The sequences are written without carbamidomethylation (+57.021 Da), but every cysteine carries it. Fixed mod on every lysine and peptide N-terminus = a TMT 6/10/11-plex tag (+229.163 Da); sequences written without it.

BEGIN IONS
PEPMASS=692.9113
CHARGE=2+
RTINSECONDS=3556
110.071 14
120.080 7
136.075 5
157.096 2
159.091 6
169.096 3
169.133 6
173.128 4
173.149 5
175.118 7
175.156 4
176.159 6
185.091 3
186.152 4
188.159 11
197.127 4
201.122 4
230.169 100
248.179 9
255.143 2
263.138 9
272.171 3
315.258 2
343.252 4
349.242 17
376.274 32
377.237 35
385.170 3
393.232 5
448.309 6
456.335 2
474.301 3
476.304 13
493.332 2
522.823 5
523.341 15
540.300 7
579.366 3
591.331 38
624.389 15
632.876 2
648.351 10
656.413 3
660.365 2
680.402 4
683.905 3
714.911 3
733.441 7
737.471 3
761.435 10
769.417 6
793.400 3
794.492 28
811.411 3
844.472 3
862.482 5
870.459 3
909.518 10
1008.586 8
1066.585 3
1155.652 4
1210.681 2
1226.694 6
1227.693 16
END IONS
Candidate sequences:
1. FVDGLTFK, confident
Chemical formula: C61[13C]8H107N11[15N]2O16; Mass error: -6.3 ppm; Explained intensity: 63%; Bond coverage: 7 of 7; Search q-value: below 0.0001; Protein match: Putative helicase MOV-10 (Mov10, P23249); Precursor neutral mass: 1383.808 Da; Stretches of unproven order: none
Matched peaks: 120.08 -> imm(F) | 230.17 -> whole tag | 349.24 -> a1 | 376.27 -> y1 | 377.24 -> b1 | 448.31 -> a2 | 476.30 -> b2 | 523.34 -> y2 | 591.33 -> b3 | 624.39 -> y3 | 648.35 -> b4 | 683.91 -> prec-H2O++ | 733.44 -> a5 | 737.47 -> y4 | 761.44 -> b5 | 794.49 -> y5 | 844.47 -> b6-H2O | 862.48 -> b6 | 909.52 -> y6 | 1008.59 -> y7

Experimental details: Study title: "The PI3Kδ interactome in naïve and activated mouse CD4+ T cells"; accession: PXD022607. The biological source of the sample is Mus musculus. The proteins had been digested by trypsin. Spectra from Q Exactive Plus, fragmentation method HCD.